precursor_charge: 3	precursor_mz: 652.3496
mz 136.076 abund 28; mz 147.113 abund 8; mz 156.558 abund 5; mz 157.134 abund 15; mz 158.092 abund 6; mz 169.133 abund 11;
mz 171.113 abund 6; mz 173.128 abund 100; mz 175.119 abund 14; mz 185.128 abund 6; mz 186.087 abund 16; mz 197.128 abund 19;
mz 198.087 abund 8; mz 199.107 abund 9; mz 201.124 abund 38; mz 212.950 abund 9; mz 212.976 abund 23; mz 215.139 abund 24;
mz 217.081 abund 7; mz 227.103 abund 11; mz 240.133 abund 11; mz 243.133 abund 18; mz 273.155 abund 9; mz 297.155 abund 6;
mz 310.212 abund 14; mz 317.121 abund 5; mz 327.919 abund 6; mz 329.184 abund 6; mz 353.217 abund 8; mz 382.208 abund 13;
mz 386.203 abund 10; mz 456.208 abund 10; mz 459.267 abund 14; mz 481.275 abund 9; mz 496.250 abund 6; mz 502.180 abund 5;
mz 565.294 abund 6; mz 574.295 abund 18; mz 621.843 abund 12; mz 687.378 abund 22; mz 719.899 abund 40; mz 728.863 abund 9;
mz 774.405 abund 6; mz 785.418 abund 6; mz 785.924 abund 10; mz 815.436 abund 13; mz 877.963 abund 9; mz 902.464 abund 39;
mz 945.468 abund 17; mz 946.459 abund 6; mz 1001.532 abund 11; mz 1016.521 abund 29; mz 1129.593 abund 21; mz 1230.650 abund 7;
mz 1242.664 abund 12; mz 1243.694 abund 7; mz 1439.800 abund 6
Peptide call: ALQSVPETQVSQLDNGLR, fairly high, 90%
Mods: none | Calculated monoisotopic mass: 1954.0120 Da | Precursor error: +7.7 ppm | Cleavages seen: 11 of 17 | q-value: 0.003 | Neutral mass: 1954.027 Da | Termini: one end was not made by the enzyme | Order not shown by the fragments: A1-L2, Q3-V5, P6-E7, N15-L17
Peak labels: 157.134 is a2; 158.092 is y1-NH3; 175.119 is y1; 185.128 is b2; 329.184 is LQS internal; 382.208 is b4-H2O; 456.208 is PETQ internal; 459.267 is y4; 481.275 is b5-H2O; 565.294 is y10^2; 574.295 is y5; 687.378 is y6; 728.863 is y13^2; 815.436 is y7; 902.464 is y8; 1001.532 is y9; 1129.593 is y10; 1230.650 is y11

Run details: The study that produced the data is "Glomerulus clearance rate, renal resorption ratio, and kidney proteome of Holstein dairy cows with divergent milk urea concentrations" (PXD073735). Sample species: Bos taurus. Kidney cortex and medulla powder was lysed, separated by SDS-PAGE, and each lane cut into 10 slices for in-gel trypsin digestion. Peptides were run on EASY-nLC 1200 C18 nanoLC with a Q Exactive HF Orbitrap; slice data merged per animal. Sample conditions: strain: German Holstein; material: kidney cortex and medulla; medium: total mixed ration, 15% crude protein. Digest: trypsin. MS used: Q Exactive HF.